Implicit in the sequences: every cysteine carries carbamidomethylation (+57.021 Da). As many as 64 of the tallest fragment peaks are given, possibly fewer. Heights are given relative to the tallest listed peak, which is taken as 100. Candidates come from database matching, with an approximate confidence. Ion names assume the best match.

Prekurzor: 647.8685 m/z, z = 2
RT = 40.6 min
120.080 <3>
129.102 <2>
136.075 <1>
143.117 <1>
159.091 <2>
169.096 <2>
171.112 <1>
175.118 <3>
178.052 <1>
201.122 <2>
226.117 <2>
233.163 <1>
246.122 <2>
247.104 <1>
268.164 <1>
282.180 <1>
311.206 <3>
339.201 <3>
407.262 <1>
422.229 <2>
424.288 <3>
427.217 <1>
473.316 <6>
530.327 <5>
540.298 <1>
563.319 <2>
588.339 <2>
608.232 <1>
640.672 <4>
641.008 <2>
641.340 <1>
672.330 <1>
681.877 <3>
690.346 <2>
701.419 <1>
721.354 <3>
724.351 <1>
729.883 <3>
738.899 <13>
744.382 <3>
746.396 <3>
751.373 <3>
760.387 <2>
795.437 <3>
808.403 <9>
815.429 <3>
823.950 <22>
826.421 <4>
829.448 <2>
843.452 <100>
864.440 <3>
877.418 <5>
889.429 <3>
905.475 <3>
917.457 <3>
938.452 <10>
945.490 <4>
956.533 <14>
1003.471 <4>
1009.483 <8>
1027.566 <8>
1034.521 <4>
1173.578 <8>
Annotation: 175.118 = y1, 530.327 = y4, 746.396 = y6, 843.452 = y7, 422.229 = y7^2, 956.533 = y8, 1027.566 = y9, 171.112 = b2, 268.164 = b3, 339.201 = b4, 826.421 = y7-NH3, 143.117 = a2, 311.206 = a4, 169.096 = internal-PA, 226.117 = internal-GPA, 282.180 = internal-PAL, 427.217 = internal-LPTD, 540.298 = internal-PTDIL
Putative peptide: LGPALPTDILER
Reliability: firm
Formula: C58H99N15O18
Matched intensity: 48%
Bonds covered: 7 of 11
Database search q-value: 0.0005
From protein: STI1 domain-containing protein (PPAR00522_LOCUS8691, A0A7S0YEQ0)
Order taken from the database: L1-G2, T7-D8, I9-E11

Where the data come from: The sample originates from Polytomella sp. SAG 198.80. Experimental condition: strain: SAG 198.80; material: cells; medium: HAP medium with acetate (1 gC/L); time: exponential growth phase. The proteins were cleaved with trypsin. The peptides were measured on Q Exactive HF.